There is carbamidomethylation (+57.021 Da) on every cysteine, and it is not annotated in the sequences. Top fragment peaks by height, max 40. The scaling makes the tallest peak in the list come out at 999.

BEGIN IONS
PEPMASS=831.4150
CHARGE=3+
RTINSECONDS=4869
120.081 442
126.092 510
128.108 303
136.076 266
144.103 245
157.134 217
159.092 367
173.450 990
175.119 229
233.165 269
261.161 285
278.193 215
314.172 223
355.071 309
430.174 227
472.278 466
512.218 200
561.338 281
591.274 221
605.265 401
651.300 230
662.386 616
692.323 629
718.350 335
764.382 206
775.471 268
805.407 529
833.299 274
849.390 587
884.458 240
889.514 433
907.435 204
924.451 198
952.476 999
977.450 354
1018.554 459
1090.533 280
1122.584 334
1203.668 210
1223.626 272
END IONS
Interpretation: WNEVGVDVVAEATGIFLTDETAR
Confidence: probable
Chemical formula: C110H170N28O38
Calculated monoisotopic mass: 2491.2231 Da
Explained intensity: 33%
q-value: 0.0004
Fragment assignments: 952.476 is y8; 692.323 is y6; 805.407 is y7; 120.081 is immonium F; 159.092 is immonium W; 1122.584 is y10; 1223.626 is y11; 175.119 is y1; 430.174 is b3; 314.172 is VDV internal; 591.274 is y5; 512.218 is b4-NH3

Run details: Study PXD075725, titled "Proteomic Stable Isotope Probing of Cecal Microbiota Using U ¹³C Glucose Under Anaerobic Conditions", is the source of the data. Sample details: organism: mouse cecal microbiota; treatment: 100% U-13C glucose labelling; medium: deoxygenated M9 medium with 0.3 g/L sodium thioglycolate; setting: anaerobic incubation. Enzyme: trypsin. Instrument: Orbitrap Fusion Lumos; fragmentation: HCD.